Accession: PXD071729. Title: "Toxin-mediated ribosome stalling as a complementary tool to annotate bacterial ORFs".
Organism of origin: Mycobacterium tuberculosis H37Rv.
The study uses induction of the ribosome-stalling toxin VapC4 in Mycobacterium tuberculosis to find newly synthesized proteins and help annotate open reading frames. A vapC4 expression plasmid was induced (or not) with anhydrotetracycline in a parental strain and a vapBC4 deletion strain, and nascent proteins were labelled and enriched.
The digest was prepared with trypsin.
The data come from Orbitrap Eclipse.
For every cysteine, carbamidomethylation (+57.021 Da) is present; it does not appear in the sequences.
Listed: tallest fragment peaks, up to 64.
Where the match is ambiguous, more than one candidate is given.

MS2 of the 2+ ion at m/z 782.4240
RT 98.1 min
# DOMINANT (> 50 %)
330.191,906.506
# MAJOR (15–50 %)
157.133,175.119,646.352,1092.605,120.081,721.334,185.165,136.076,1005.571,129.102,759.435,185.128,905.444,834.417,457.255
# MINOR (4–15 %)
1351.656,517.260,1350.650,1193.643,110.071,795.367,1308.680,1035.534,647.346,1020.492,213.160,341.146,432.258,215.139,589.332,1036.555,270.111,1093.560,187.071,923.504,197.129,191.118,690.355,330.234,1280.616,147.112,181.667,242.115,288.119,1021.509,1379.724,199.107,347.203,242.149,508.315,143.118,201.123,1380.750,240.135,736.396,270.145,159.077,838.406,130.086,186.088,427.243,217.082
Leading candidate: ALADTSVFIGIEATR [0.99]
Calculated mass: 1562.8304 Da; Precursor error: +1.9 ppm; Backbone bonds with an ion: 11 of 14; Protein's organism: Mycobacterium tuberculosis; Measured neutral mass: 1562.833 Da
Annotated peaks: imm. F (120.081), a_2 (157.133), y_1 (175.119), b_2 (185.128), internal ADT-H2O (270.111), internal ADT (288.119), y_3 (347.203), y_5 (589.332), y_6 (646.352), y_13²⁺ (690.355), y_7 (759.435), y_8 (906.506), y_9 (1005.571), y_10 (1092.605), y_11 (1193.643), y_12 (1308.680), y_13 (1379.724)
Further peaks fit a co-eluting peptide: FAPPTLVNTEGDSLAICEASVR/3 at m/z 783.06, with y_4 (432.258), y_6 (721.334), y_7 (834.417), y_8 (905.444)